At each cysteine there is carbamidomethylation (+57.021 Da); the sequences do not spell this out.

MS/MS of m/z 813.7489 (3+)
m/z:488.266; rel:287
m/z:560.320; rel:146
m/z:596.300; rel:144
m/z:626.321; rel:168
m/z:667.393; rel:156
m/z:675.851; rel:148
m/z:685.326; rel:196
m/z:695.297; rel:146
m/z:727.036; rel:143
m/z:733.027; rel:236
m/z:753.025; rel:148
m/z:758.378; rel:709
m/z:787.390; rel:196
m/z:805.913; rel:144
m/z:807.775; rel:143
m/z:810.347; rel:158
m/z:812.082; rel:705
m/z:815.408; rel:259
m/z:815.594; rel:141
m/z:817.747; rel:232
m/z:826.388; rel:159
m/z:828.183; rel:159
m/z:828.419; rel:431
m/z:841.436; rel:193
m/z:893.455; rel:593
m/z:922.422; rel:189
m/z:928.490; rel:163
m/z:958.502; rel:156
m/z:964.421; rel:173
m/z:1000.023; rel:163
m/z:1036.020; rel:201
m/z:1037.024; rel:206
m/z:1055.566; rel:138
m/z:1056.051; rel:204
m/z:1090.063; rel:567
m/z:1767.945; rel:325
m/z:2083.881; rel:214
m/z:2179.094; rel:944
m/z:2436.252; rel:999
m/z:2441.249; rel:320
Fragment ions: y(8) at 758.378, y(10) at 928.490, y(21) at 2179.094, y(21) 2+ at 1090.063, b(14) 2+ at 805.913, b(15) 2+ at 841.436
Sequences that fit:
- M[+15.9949]IPLVYSHPEVTQVAPLDGSGGR (prob. 60%)

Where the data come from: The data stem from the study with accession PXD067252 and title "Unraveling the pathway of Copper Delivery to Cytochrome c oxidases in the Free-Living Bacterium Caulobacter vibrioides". The sample comes from Caulobacter vibrioides NA1000. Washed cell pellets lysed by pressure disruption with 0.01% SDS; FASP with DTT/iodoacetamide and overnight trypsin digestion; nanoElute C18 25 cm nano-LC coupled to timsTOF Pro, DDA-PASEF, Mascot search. Experimental condition: strain: NA1000; material: whole cells. Digestion was done with trypsin. What were the spectra measured on? timsTOF Pro.